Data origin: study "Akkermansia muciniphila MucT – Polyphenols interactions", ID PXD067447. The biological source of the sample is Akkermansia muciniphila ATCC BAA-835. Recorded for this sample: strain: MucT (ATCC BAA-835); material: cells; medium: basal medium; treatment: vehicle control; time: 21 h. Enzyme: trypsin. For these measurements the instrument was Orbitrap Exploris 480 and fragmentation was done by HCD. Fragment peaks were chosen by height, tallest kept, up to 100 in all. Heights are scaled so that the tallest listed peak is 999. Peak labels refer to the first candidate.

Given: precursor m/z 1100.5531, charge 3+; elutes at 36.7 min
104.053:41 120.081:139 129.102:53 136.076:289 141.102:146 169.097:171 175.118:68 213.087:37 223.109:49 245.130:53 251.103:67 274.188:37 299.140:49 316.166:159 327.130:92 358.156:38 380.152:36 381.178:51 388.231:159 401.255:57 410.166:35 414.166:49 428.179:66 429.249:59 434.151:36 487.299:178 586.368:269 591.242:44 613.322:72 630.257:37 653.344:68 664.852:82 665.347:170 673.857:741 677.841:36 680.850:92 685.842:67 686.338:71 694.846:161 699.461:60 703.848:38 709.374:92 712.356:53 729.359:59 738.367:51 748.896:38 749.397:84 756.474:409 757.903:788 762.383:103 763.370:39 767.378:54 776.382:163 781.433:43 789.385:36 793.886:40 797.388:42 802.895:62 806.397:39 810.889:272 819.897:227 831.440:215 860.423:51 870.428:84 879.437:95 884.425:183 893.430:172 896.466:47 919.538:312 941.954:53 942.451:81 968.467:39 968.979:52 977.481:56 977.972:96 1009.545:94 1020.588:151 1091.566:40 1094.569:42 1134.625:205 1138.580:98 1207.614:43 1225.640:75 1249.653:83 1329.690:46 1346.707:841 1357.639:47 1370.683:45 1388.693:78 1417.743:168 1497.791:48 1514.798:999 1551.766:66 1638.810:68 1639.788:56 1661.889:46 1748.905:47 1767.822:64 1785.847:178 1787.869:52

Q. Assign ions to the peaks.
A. y1+ +R 175.118; y2+ +V 274.188; y3+ +N 388.231; y4+ +V 487.299; y5+ +V 586.368; y6+ +I 699.461; y7+ +G 756.474; y8+ +Y 919.538; y9+ +T 1020.588; y10+ +N 1134.625; y11+ +D 1249.653; y12+ +P 1346.707; y12++ 673.857; y13+ +A 1417.743; y13++ 709.374; y14+ +P 1514.798; y14++ 757.903; y15+ +F 1661.889; y15++ 831.440; y16+ +S 1748.905; b2+ +AP 169.097; b3+ +F 316.166; b4+ +I 429.249; b6+ +SH 653.344; b7+ +K 781.433; b8+ +D 896.466; b9+ +I 1009.545; b10+ +E 1138.580; b11+ +S 1225.640; b11++ 613.322; b12+ +Y 1388.693; b12++ 694.846; b13+ +Y 1551.766; b13++ 776.382; b14+ +S 1638.810; b14++ 819.897; b15+ +F 1785.847; b15++ 893.430; b16++ +P 941.954; b17++ +A 977.481; b24++ 1357.639; y12-NH3+ 1329.690; y12-H2O++ 664.852; y12-NH3++ 665.347; y14-NH3+ 1497.791; y14-H2O++ 748.896; y14-NH3++ 749.397; b8-NH3+ 879.437; b11-H2O+ 1207.614; b12-H2O+ 1370.683; b12-H2O++ 685.842; b12-NH3++ 686.338; b13-H2O++ 767.378; b14-H2O++ 810.889; b15-H2O+ 1767.822; b15-H2O++ 884.425; b17-H2O++ 968.467; a2+ 141.102; a4+ 401.255; internal PD 213.087; internal SY-CO 223.109; internal PF 245.130; internal SY 251.103; internal PDN 327.130; internal PAPD 381.178; internal SYY 414.166; internal PDNT 428.179; internal PDNTY 591.242; immonium F 120.081; immonium Y 136.076; b16++ M+1 942.451

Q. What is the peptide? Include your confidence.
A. APFISHKDIESYYSFPAPDNTYGIVVNVR
How sure: very strong, 99%